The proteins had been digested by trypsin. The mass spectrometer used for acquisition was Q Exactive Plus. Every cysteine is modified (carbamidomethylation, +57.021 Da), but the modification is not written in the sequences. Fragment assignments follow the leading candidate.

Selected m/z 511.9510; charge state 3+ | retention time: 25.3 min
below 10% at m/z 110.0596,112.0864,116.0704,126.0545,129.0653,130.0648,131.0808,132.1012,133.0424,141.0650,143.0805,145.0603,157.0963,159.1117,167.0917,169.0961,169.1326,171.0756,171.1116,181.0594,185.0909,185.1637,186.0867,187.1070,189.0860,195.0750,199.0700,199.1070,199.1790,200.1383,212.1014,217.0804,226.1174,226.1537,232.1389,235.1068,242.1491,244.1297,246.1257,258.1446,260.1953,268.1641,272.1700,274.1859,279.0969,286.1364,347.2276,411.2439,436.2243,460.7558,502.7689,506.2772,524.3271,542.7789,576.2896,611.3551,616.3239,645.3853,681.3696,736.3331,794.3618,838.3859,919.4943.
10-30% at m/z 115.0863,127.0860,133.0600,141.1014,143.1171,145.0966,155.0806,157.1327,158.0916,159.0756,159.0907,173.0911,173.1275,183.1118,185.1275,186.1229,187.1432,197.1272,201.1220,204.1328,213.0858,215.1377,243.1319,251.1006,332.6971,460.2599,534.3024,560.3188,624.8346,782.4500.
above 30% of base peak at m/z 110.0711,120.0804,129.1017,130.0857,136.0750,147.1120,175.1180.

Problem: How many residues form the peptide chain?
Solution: Length: 14 residues.

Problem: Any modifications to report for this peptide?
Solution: Nope.

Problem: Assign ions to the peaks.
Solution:
y1 +K	147.1120
y2 +I	260.1953
y3 +S	347.2276
y6 +ANI	645.3853
y7 +H	782.4500
y8 +H	919.4943
y8^2	460.2599
y10^2 +SL	560.3188
y11^2 +E	624.8346
y12^2 +I	681.3696
b2 +AT	173.0911
y1-H2O	129.1017
y1-NH3	130.0857
y11-NH3^2	616.3239
b2-H2O	155.0806
b3-H2O	268.1641
b8-H2O^2	436.2243
a2	145.0966
precursor-NH3^3	506.2772
immonium H	110.0711

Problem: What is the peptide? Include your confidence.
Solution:
1) ATIESLHHANISIK | 0.99

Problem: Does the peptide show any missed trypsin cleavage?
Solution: No.

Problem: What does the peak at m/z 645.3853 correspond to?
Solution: The ion y6 accounts for m/z 645.3853: the last 6 residues (ANISIK), charge 1+.

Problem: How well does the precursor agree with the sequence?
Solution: Computed m/z 511.9510, giving +0.1 ppm error.

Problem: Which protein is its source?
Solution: Plasma membrane ATPase (ATPase2-3A, B7GE53), residues 526 to 539.